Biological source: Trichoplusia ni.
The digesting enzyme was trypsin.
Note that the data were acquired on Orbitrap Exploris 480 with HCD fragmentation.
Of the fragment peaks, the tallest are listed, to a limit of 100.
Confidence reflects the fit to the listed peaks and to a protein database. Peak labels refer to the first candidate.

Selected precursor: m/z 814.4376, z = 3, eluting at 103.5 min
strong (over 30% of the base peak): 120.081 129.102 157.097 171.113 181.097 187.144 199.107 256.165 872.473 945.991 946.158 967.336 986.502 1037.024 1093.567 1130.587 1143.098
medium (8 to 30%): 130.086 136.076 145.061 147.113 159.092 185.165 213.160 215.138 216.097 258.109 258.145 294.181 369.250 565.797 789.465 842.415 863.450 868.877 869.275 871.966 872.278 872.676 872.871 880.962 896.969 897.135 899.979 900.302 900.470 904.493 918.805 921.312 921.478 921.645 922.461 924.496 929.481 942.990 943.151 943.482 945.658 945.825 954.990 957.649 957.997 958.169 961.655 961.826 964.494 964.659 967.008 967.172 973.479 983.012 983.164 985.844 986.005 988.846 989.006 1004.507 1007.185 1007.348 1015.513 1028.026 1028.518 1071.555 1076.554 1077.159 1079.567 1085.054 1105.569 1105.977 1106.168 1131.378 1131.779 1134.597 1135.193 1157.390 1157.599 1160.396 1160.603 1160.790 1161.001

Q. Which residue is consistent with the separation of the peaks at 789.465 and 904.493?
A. It works out to 115.028, which fits aspartate (D) (residue mass 115.027).

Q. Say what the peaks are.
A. 147.11 [y1 +K] | 789.47 [y6] | 904.49 [y7 +D] | 1130.59 [y9 +PE] | 565.80 [y9^2+] | 871.97 [y14^2+] | 929.48 [y15^2+ +D] | 986.50 [y16^2+ +N] | 1037.02 [y17^2+ +T] | 1093.57 [y18^2+ +I] | 1143.10 [y19^2+ +V] | 157.10 [b1 +[Carbamyl]-I] | 256.17 [b2 +V] | 369.25 [b3 +I] | 130.09 [y1-NH3] | 863.45 [y14-NH3^2+] | 1028.03 [y17-H2O^2+] | 1028.52 [y17-NH3^2+] | 1085.05 [y18-NH3^2+] | 1079.57 [b9-H2O] | 129.10 [a1] | 872.47 [y14^2+ isotope]

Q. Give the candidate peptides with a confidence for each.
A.
- [Carbamyl]-IVITNDQNRLTPEDIERMIK | high

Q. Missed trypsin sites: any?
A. The missed-cleavage count is 2, with no cut after R9 and R17.